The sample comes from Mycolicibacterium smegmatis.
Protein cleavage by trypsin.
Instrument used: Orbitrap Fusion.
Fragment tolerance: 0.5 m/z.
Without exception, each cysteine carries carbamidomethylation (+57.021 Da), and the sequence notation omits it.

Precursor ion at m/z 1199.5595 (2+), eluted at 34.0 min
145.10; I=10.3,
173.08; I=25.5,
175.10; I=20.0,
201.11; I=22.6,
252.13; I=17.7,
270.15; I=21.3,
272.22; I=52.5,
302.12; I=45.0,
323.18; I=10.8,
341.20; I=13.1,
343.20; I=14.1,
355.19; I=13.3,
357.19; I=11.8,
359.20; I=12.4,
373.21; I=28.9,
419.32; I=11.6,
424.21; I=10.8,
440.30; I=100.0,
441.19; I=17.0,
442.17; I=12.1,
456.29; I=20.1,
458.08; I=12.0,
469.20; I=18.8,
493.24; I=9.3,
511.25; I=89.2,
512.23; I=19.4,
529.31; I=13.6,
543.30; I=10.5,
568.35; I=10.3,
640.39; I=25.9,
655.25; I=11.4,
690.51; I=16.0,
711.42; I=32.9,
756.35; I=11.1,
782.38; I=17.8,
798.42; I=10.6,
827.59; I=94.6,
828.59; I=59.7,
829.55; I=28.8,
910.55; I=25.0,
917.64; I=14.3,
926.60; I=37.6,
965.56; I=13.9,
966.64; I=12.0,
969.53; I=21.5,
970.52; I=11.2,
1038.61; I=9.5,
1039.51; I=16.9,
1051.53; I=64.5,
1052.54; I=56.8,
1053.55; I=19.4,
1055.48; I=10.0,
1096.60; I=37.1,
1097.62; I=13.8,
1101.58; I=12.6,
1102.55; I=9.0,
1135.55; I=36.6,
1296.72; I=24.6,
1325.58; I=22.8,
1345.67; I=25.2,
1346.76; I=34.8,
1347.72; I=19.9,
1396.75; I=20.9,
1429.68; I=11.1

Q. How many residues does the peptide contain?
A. A total of 25 residues.

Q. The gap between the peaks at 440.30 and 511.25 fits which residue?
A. The distance between the peaks is 70.95, which fits the residue mass of alanine (A), 71.04.

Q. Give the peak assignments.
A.
| m/z | ion |
|---|---|
| 175.10 | y1 |
| 272.22 | y2 |
| 343.20 | y3 |
| 440.30 | y4 |
| 511.25 | y5 |
| 640.39 | y6 |
| 711.42 | y7 |
| 782.38 | y8 |
| 910.55 | y9 |
| 1039.51 | y10 |
| 1096.60 | y11 |
| 1325.58 | y13 |
| 1396.75 | y14 |
| 756.35 | y15²⁺ |
| 926.60 | y19²⁺ |
| 173.08 | b2 |
| 302.12 | b3 |
| 373.21 | b4 |
| 493.24 | y5-H2O |
| 917.64 | y19-H2O²⁺ |
| 355.19 | b4-H2O |
| 529.31 | b6-H2O |
| 798.42 | b9-H2O |
| 1055.48 | b12-H2O |
| 145.10 | a2 |
| 441.19 | y4 M+1 |
| 512.23 | y5 M+1 |
| 1097.62 | y11 M+1 |

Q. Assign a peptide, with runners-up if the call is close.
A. {"TAEASSPATADAQTGEQAAEAPAPR": "secure, 99%"}

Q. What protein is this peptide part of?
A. Transcription termination factor Rho (rho, I7G6F1), residues 99 to 123.

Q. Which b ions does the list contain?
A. b2, b3 and b4.